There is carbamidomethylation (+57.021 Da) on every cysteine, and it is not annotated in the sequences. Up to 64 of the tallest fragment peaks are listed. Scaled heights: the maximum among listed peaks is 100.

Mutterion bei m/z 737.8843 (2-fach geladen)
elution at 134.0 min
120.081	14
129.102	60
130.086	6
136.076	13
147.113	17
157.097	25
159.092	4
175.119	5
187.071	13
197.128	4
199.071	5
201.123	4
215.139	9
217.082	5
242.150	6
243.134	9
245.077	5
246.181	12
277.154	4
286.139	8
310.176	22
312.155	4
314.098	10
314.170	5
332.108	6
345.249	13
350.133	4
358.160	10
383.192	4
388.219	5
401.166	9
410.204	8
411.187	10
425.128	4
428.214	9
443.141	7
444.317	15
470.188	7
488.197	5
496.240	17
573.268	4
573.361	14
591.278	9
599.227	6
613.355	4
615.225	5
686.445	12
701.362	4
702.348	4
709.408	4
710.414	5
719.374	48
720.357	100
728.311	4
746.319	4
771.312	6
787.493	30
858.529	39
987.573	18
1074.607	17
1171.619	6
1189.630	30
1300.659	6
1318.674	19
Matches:
1. DLGDSLDSVEALLK: 0.90
Elemental formula: C63H107N15O25 | Precursor error: -1.5 ppm | Matched intensity: 27% | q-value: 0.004 | Protein: Spectrin alpha chain, non-erythrocytic 1 (SPTAN1, Q13813) | Location: 494-507 | Protein's organism: Homo sapiens | Precursor neutral mass: 1473.754 Da | Cleavage: one end was not made by the enzyme
Fragment annotation:
129.102: y1-H2O
1189.630: y11
987.573: y9
1074.607: y10
147.113: y1
444.317: y4
573.361: y5
401.166: b4
286.139: b3
470.188: b5-H2O
130.086: y1-NH3
1171.619: y11-H2O
488.197: b5
201.123: a2

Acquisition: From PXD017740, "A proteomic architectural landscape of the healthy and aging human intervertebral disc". The biological source of the sample is Homo sapiens. Sample conditions: material: intervertebral disc; extract: 4M guanidine hydrochloride extract, tryptic peptides; fraction: high pH reversed-phase fraction 2. The proteins underwent trypsin digestion. The mass spectrometer used was Orbitrap Fusion Lumos, with HCD as the fragmentation method.